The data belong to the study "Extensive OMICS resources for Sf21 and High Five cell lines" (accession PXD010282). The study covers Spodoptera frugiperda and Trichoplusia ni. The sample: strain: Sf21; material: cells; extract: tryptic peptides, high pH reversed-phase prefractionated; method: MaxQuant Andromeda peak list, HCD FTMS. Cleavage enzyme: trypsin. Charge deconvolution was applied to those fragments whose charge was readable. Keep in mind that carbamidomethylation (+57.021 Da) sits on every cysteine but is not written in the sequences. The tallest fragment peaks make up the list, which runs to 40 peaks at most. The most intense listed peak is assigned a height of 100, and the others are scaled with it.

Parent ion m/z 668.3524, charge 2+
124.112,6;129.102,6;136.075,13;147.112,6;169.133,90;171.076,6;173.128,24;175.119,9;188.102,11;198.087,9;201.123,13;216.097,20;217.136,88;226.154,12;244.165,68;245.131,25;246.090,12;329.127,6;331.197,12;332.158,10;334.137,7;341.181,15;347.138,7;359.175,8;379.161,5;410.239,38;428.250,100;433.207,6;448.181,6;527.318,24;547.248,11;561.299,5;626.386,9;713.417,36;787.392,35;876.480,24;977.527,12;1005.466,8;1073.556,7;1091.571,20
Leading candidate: IMNTYSVVPSPK 99%
Precursor mass error: -0.1 ppm; Explained intensity: 70%; Neutral mass: 1334.690 Da; Order taken from the database: I1-M2
Marked peaks: y(1) at 147.11, y(2) at 244.17, y(3) at 331.20, y(4) at 428.25, y(5) at 527.32, y(6) at 626.39, y(7) at 713.42, y(8) at 876.48, y(9) at 977.53, y(10) at 1091.57, b(2) at 245.13, b(3) at 359.18, y(1)-H2O at 129.10, y(2)-H2O at 226.15, y(4)-H2O at 410.24, y(10)-H2O at 1073.56, a(2) at 217.14, internal NT-CO at 188.10, internal NT-H2O at 198.09, internal NT at 216.10, internal MN at 246.09, internal MNT-H2O at 329.13, internal MNT at 347.14, internal NTY at 379.16, imm(Y) at 136.08